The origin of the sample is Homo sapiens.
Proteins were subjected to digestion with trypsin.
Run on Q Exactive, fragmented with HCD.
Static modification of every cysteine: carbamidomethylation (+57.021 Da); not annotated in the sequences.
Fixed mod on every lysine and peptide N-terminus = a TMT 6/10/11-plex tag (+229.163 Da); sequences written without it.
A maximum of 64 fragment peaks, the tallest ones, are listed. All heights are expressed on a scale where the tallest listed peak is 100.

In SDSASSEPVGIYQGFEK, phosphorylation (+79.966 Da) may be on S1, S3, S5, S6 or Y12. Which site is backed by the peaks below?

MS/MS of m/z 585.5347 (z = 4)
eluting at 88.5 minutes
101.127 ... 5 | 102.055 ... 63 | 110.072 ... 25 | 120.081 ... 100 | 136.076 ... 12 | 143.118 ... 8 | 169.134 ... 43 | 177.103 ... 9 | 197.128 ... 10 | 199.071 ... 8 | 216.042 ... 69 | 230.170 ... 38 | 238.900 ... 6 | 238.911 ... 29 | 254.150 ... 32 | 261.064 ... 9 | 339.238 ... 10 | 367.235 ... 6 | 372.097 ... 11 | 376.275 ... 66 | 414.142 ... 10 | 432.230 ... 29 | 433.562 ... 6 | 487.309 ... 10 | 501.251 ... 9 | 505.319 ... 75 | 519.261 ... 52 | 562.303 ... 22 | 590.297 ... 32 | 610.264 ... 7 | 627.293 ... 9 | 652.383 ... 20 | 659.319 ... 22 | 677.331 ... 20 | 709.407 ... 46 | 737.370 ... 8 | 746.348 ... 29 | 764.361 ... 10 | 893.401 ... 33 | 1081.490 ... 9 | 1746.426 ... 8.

It sits on Y12: SDSASSEPVGIY(+79.97)QGFEK. On the basis of b6 at 764.361 and b7 at 893.401, the site that fits is Y12, not S6. The modification must be on Y12, not on S5, to fit b5 at 677.331, b6 at 764.361 and b7 at 893.401. Checked against b3 at 519.261, b4 at 590.297 and b7 at 893.401: Y12 fits, no fit for S3.

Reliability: 99%
Peak identities: 120.081 -> imm F, 505.319 -> y2, 216.042 -> imm Y(ph), 376.275 -> y1, 102.055 -> imm E, 519.261 -> b3, 709.407 -> y4, 169.134 -> internal PV-CO, 230.170 -> cleaved tag, 893.401 -> b7, 254.150 -> internal PVG, 590.297 -> b4, 432.230 -> b2, 746.348 -> b6-H2O, 562.303 -> a4, 659.319 -> b5-H2O, 652.383 -> y3, 677.331 -> b5, 136.076 -> imm Y, 372.097 -> internal Y(+79.97)Q, 487.309 -> y2-H2O, 764.361 -> b6, 197.128 -> internal PV, 414.142 -> internal GIY(+79.97), 501.251 -> b3-H2O, 610.264 -> internal PVGIY(+79.97), 367.235 -> internal PVGI